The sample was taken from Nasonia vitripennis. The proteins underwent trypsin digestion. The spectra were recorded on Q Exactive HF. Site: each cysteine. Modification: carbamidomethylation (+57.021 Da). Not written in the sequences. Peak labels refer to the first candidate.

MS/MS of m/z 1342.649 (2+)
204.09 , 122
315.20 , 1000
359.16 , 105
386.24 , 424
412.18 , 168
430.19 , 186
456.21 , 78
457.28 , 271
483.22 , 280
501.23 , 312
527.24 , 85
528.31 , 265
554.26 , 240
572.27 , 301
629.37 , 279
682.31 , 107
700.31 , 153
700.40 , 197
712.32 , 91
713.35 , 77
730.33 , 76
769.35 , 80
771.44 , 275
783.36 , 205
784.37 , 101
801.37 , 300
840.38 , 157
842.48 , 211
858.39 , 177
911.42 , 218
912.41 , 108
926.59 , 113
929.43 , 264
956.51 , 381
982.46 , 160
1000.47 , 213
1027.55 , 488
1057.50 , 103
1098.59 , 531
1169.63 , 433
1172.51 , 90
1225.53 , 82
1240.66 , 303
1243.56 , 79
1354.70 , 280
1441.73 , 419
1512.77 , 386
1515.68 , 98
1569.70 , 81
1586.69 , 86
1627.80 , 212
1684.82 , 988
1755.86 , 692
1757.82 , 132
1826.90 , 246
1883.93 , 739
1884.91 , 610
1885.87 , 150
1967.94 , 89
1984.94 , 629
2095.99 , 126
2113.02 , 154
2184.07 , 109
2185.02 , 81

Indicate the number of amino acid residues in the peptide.
The peptide has 32 residues.

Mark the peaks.
y3 +PAK	315.20
y4 +A	386.24
y5 +A	457.28
y6 +A	528.31
y8 +AT	700.40
y9 +A	771.44
y10 +A	842.48
y11 +N	956.51
y12 +A	1027.55
y13 +A	1098.59
y14 +A	1169.63
y15 +A	1240.66
y16 +N	1354.70
y17 +S	1441.73
y18 +A	1512.77
y19 +D	1627.80
y20 +G	1684.82
y21 +A	1755.86
y22 +A	1826.90
y23 +G	1883.93
y24 +T	1984.94
y25 +Q	2113.02
y26 +A	2184.07
b5	430.19
b6 +A	501.23
b7 +A	572.27
b9 +QT	801.37
b10 +G	858.39
b11 +A	929.43
b12 +A	1000.47
b13 +G	1057.50
b14 +D	1172.51
b15 +A	1243.56
b18 +SNA	1515.68
b19 +A	1586.69
y24-NH3	1967.94
y25-NH3	2095.99
b5-H2O	412.18
b6-H2O	483.22
b7-H2O	554.26
b8-H2O	682.31
b9-H2O	783.36
b10-H2O	840.38
b11-H2O	911.42
b11-NH3	912.41
b12-H2O	982.46
b15-H2O	1225.53
int(AATD)	359.16

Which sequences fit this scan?
  AAATDAAQTGAAGDASNAAAANAAATAAAPAK | 0.99

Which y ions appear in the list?
y3, y4, y5, y6, y8, y9, y10, y11, y12, y13, y14, y15, y16, y17, y18, y19, y20, y21, y22, y23, y24, y25 and y26.

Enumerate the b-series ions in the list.
b5, b6, b7, b9, b10, b11, b12, b13, b14, b15, b18 and b19.

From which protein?
Failed axon connections (A0A7M7HDJ2), residues 65 to 96; the same sequence is also encoded elsewhere (other genes: 1).

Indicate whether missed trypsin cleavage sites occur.
Missed cleavages: none.